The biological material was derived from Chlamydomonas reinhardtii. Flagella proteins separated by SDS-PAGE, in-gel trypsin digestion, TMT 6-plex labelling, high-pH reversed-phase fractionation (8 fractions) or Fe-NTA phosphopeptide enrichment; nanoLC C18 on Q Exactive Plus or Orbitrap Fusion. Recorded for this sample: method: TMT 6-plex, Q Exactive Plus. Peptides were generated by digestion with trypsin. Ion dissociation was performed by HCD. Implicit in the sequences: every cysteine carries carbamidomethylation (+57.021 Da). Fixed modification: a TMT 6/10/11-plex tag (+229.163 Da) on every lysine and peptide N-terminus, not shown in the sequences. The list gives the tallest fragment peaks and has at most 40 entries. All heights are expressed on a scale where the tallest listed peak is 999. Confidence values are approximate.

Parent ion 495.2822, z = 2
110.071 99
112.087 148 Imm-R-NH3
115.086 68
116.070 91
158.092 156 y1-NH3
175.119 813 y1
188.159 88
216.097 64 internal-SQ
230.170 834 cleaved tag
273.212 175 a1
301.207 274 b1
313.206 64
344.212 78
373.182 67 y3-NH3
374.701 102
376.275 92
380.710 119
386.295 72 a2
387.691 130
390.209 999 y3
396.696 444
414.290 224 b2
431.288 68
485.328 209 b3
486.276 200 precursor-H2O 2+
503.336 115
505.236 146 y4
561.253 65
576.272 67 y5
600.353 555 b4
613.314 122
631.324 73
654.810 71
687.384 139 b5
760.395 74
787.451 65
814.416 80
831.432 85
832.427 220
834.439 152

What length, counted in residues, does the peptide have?
Length: 7 residues.

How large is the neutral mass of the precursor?
First m/z − 1.00728, then × 2: 988.550 Da.

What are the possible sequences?
AIADSQR
Assignment confidence: secure, 99%

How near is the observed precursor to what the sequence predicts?
Compared with the calculated m/z (495.2825), the error amounts to -0.6 ppm.

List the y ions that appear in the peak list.
y1, y3, y4 and y5.

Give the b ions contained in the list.
b1, b2, b3, b4 and b5.

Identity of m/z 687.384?
That peak, m/z 687.384, is b5: the first 5 residues (AIADS), charge 1+.